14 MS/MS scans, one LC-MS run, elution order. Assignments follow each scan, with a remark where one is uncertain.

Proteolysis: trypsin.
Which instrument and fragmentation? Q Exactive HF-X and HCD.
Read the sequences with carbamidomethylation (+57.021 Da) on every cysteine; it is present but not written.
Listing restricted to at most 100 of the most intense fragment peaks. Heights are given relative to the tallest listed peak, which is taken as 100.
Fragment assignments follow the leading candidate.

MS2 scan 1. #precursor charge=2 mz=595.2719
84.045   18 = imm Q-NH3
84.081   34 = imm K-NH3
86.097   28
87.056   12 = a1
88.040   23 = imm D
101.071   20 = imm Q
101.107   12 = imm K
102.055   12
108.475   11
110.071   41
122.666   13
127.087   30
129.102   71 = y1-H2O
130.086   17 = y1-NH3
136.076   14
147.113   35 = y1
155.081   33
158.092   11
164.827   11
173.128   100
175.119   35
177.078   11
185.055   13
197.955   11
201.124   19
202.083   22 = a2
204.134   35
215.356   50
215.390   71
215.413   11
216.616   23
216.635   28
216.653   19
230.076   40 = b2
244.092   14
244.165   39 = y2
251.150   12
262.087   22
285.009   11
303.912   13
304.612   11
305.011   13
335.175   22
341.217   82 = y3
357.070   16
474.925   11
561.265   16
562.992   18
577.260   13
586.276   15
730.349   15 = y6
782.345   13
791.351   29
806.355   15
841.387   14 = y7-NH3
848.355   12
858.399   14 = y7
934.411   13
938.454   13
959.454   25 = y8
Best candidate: NDTQQM(ox)NPPK isolated at M+1
How sure: confident
Alternatives: none in contention
Elemental formula: C47H77N15O19S

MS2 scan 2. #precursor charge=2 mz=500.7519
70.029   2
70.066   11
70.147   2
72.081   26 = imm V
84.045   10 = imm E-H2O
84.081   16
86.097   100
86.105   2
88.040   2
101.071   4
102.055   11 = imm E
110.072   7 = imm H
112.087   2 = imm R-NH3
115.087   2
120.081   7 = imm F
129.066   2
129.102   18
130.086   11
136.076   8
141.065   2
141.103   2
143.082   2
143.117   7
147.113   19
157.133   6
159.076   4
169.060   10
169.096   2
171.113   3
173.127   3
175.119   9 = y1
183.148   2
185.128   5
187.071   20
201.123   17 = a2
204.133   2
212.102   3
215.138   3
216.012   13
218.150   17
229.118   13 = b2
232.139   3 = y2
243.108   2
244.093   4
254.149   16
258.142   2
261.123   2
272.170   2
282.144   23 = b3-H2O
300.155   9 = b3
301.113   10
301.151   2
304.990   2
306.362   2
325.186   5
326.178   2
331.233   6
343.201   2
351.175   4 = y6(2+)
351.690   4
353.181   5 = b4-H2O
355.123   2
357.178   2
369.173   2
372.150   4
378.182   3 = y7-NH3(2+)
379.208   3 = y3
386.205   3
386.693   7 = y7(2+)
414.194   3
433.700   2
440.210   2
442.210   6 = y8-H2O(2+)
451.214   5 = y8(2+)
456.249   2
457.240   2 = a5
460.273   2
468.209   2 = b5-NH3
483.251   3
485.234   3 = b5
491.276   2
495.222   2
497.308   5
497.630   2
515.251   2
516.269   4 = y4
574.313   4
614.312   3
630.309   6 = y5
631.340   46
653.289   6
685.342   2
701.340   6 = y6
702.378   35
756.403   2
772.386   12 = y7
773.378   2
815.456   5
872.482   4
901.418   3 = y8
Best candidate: VEAANHFGR
How sure: confident
Alternatives: none in contention
Elemental formula: C43H65N15O13; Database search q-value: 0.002; Termini: one end was not made by the enzyme

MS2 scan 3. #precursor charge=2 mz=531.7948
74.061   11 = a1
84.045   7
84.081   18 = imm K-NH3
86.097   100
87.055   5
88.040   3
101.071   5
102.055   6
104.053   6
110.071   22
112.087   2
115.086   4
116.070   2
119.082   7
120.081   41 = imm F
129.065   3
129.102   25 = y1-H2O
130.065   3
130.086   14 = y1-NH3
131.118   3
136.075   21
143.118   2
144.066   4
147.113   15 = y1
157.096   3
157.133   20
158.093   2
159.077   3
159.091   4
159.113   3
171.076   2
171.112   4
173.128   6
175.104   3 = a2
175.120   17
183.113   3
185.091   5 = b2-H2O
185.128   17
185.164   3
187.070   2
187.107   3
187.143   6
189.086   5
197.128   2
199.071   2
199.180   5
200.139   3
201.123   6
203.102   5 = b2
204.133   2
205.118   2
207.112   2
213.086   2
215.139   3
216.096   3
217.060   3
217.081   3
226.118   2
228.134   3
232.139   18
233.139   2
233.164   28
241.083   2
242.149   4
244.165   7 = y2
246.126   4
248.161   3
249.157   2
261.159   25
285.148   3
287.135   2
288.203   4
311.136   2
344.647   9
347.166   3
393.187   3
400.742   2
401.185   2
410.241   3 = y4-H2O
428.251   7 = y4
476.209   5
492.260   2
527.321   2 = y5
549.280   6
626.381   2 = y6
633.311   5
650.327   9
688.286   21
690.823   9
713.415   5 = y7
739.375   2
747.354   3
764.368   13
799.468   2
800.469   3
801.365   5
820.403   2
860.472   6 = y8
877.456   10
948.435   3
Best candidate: TTFSVVPSPK
How sure: fairly confident
Alternatives: none in contention
Elemental formula: C49H79N11O15; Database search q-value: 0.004; Termini: one end was not made by the enzyme

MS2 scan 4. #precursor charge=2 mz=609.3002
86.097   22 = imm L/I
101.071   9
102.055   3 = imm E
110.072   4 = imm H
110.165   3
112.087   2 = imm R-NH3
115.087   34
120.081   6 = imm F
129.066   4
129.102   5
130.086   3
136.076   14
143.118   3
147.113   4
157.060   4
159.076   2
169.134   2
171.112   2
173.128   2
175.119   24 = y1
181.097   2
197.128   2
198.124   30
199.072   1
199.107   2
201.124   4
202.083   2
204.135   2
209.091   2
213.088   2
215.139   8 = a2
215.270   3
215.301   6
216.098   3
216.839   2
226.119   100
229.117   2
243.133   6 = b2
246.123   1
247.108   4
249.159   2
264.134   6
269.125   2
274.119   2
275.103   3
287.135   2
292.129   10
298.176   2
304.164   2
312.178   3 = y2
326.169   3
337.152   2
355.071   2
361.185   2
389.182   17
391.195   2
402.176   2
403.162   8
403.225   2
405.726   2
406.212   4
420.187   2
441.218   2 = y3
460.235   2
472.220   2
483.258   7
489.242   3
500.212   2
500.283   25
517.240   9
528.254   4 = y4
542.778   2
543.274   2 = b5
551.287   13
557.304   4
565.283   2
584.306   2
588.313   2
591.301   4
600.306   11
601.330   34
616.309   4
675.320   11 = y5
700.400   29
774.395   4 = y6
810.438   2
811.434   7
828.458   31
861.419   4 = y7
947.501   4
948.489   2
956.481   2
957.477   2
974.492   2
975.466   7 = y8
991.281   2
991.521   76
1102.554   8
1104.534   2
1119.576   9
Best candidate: LENSVFSEHR
How sure: fairly confident
Alternatives: none in contention
Elemental formula: C52H80N16O18; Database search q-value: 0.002; Termini: one end was not made by the enzyme

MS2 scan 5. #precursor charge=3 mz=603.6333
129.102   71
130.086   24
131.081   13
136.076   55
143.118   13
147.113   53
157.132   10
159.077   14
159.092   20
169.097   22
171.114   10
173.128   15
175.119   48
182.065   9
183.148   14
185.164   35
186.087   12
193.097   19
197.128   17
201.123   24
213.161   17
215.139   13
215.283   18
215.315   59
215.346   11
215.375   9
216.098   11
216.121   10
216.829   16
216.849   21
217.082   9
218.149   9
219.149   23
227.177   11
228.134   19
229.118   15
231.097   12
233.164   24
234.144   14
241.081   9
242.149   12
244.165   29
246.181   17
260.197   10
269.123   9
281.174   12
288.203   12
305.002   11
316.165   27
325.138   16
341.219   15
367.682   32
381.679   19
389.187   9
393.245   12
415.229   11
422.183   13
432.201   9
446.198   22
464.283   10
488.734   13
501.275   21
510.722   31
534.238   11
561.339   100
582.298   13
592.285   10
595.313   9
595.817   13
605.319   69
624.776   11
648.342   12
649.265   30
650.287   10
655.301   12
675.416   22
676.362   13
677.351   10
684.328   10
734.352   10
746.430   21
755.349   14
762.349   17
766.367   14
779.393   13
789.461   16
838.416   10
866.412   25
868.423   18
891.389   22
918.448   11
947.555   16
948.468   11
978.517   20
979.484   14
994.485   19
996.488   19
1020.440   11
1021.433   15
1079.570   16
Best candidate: none found

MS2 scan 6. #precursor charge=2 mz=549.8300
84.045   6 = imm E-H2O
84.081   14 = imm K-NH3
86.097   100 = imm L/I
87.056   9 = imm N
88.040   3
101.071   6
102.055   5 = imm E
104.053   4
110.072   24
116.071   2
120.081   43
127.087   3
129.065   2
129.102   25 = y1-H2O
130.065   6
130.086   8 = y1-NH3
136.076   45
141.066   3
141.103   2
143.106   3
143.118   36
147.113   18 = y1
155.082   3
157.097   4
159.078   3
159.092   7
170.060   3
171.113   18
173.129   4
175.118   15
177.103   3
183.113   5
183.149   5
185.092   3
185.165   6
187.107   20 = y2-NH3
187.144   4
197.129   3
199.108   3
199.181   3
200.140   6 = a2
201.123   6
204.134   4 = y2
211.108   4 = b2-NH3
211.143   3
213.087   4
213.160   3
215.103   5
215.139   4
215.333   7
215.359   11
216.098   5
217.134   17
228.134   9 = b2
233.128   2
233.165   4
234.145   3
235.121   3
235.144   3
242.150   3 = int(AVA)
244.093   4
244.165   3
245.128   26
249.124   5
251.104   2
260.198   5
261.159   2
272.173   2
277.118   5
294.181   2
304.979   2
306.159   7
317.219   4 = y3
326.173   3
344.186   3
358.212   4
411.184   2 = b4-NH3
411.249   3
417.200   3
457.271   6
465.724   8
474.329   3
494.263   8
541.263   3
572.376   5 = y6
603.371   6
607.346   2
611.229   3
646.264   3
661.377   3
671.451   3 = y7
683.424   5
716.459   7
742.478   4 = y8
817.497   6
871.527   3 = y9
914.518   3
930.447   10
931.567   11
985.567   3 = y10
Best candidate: INEAVAALLGK
How sure: fairly confident
Alternatives: none in contention
Elemental formula: C49H87N13O15; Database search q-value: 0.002; Termini: one end was not made by the enzyme

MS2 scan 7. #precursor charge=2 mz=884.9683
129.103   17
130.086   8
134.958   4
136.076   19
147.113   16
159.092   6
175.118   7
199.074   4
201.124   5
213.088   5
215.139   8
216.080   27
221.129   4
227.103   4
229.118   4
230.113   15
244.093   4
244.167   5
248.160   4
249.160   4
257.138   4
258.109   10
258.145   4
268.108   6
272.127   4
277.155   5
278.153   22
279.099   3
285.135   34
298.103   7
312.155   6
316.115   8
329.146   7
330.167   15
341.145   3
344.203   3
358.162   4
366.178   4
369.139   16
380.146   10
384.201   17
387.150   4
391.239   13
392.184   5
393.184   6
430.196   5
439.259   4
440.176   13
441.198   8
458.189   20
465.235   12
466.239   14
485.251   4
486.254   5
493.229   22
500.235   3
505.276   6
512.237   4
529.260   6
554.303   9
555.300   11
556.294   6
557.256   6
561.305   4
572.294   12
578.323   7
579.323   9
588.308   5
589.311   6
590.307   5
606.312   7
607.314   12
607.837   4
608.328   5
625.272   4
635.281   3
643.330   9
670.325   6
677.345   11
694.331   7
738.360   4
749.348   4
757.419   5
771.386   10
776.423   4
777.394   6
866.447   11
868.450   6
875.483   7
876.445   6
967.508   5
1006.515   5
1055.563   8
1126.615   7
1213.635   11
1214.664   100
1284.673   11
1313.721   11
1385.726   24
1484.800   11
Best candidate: not identified

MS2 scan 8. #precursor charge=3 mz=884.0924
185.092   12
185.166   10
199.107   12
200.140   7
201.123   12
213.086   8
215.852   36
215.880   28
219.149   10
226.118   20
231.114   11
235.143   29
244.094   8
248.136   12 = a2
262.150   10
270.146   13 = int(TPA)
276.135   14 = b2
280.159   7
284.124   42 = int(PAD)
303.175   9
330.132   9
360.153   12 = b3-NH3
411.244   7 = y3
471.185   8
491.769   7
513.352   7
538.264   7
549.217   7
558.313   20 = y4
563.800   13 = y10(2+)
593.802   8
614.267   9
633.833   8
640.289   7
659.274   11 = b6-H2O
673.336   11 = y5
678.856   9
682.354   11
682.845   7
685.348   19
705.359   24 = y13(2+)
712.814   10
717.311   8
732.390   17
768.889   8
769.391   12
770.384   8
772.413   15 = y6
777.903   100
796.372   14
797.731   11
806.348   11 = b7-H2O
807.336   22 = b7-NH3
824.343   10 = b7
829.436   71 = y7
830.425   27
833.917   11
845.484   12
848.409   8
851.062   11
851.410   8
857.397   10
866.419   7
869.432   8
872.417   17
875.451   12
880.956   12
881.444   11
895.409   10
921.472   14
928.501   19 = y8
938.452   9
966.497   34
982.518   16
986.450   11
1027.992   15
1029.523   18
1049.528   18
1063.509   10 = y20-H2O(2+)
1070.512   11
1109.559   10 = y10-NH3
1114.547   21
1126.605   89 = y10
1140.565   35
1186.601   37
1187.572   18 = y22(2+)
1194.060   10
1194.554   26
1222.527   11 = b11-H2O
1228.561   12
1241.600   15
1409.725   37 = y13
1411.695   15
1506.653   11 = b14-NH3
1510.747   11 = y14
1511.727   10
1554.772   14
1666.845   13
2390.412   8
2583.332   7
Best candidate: QFTEGNFVDTTPADPTVGVDFHVR isolated at M+1
How sure: fairly confident
Alternatives: none in contention
Elemental formula: C118H173N31O39

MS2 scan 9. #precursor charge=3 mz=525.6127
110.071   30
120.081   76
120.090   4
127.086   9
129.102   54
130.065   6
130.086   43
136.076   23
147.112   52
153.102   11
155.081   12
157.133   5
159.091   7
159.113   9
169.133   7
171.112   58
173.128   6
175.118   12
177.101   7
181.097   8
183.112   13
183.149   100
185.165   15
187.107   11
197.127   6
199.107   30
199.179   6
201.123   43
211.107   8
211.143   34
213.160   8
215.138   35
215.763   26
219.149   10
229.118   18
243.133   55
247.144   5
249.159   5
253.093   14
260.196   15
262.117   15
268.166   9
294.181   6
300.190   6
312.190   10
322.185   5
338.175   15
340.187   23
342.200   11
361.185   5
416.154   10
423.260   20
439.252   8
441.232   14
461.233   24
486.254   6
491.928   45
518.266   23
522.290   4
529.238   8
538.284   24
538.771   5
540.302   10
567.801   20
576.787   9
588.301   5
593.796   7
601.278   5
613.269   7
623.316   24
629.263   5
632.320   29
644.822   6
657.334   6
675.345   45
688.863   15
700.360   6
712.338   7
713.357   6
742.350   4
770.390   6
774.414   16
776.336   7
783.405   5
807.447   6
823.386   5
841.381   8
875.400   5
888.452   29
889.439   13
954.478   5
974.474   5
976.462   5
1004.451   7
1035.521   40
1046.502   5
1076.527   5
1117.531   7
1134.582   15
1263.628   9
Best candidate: none found

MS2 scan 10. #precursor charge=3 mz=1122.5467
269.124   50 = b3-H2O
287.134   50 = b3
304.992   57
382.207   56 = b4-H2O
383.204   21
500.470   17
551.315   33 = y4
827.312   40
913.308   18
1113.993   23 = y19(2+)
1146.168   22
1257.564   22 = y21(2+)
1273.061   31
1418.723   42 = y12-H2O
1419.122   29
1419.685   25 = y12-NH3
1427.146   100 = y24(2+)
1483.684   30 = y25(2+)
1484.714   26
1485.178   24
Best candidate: GQTILPIEWTNQHGCGHGDLNCNIVLQYK
How sure: tentative
Alternatives: none in contention

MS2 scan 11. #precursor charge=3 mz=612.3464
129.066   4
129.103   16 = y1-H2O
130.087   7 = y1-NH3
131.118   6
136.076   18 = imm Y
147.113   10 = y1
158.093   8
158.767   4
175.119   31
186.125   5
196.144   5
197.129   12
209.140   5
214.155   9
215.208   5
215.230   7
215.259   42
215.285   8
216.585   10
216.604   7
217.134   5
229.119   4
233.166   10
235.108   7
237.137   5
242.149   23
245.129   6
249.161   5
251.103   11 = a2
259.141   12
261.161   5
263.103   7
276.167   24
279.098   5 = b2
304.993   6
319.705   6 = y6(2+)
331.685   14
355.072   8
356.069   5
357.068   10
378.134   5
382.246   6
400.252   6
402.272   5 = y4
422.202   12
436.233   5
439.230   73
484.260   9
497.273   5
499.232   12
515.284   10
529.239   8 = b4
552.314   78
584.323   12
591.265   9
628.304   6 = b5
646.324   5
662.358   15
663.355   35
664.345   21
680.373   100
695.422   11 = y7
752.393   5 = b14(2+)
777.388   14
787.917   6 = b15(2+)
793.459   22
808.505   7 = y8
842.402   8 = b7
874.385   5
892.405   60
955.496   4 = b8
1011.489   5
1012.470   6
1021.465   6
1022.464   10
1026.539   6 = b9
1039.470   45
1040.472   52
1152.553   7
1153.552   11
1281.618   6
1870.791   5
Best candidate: DYIHVVDLALGHVAALK isolated at M+1
How sure: fairly confident
Alternatives: none in contention
Elemental formula: C85H136N22O23

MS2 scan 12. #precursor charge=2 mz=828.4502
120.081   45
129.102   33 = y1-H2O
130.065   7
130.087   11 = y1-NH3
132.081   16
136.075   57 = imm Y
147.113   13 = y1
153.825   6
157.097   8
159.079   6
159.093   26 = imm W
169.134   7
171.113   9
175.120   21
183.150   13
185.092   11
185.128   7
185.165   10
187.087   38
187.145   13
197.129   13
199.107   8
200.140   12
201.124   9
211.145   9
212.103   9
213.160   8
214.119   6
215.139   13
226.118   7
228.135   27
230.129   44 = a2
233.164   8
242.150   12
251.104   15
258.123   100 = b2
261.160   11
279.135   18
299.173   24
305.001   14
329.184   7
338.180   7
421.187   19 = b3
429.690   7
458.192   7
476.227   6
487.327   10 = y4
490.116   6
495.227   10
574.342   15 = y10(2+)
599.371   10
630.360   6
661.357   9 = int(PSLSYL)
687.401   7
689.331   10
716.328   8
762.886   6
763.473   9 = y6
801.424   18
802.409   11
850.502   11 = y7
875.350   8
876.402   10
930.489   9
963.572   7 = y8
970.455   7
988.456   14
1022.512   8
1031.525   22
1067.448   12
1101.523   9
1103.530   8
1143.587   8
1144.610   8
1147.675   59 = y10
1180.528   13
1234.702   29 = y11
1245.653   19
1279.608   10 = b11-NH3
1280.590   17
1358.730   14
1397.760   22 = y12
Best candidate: AWYSPSLSYLQLVK isolated at M+1
How sure: confident
Alternatives: none in contention
Elemental formula: C80H119N17O21

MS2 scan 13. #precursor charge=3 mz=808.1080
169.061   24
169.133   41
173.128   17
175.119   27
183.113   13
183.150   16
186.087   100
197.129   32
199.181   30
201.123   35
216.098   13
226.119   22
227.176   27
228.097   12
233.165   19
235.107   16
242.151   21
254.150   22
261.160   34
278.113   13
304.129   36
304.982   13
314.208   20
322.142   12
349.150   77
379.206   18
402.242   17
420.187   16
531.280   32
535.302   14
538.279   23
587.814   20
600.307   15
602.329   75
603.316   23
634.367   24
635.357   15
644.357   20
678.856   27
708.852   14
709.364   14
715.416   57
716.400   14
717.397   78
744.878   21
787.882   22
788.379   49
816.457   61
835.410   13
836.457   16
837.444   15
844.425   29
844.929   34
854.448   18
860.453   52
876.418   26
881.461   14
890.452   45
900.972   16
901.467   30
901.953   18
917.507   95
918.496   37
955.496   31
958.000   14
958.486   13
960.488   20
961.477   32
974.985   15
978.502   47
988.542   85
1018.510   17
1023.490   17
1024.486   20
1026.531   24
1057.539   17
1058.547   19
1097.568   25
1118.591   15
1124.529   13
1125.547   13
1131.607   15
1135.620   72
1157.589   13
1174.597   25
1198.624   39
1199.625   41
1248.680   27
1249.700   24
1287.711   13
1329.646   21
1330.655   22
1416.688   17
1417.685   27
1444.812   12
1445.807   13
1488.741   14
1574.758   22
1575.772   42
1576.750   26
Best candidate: none found

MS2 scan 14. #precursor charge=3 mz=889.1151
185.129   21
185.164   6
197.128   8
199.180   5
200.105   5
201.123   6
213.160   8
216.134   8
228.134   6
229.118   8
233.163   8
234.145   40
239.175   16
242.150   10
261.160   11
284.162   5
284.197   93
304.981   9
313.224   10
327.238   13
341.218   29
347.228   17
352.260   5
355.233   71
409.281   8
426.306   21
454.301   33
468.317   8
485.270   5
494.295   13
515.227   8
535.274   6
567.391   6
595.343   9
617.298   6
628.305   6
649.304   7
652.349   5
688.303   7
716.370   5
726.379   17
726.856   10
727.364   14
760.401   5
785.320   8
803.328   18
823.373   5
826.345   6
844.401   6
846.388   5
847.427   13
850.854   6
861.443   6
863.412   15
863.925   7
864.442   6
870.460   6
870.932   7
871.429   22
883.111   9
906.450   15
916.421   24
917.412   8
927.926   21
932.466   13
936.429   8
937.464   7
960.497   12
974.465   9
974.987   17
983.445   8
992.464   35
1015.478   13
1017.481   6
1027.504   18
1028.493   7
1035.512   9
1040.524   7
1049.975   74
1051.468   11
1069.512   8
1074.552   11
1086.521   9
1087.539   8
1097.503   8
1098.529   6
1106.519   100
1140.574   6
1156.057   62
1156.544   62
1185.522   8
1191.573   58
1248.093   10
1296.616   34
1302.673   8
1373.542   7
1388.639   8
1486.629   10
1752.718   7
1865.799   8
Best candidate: no reliable match